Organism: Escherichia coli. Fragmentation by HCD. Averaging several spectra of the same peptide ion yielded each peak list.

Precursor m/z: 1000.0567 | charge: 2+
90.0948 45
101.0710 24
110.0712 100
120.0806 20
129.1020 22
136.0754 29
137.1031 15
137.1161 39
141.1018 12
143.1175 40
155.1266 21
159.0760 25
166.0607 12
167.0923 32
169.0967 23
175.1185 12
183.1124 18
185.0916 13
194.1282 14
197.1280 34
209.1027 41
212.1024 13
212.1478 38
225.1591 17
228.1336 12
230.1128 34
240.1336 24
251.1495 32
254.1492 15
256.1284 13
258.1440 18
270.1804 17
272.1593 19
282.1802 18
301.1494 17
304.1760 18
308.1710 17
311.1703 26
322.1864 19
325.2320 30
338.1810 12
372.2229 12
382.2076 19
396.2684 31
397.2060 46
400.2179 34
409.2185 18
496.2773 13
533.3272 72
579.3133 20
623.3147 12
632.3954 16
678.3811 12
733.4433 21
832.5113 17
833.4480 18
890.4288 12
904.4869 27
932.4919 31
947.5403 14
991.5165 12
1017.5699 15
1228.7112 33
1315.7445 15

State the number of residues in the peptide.
Number of residues: 21.

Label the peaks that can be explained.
{"y1 +K[Label:13C(6)15N(2)]": 155.13, "y2 +G": 212.15, "y3 +I": 325.23, "y4 +A": 396.27, "y5 +H": 533.33, "y6 +V": 632.40, "y7 +T": 733.44, "y8 +V": 832.51, "y9 +D": 947.54, "y12 +PAL": 1228.71, "y13 +S": 1315.74, "b3 +VAV": 270.18, "y1-H2O": 137.12, "a2": 143.12, "internal TGA-H2O": 212.10, "internal TGA": 230.11, "internal VTG-H2O": 240.13, "internal AVT-H2O": 254.15, "internal SPA": 256.13, "internal VTG": 258.14, "internal AVT": 272.16, "internal PAL": 282.18, "internal VHA": 308.17, "internal HAI": 322.19, "internal TVH": 338.18, "internal PALD": 397.21, "internal TVHA": 409.22, "internal PALDV": 496.28, "imm. Q": 101.07, "imm. H": 110.07}

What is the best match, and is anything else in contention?
- VAVTGAGQSPALDVTVHAIGK[Label:13C(6)15N(2)]	confident

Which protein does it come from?
Glutamate--tRNA ligase (gltX, P04805), residues 430 to 450.

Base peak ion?
The peak at m/z 110.0712 comes from imm. H, that is, the immonium ion of histidine.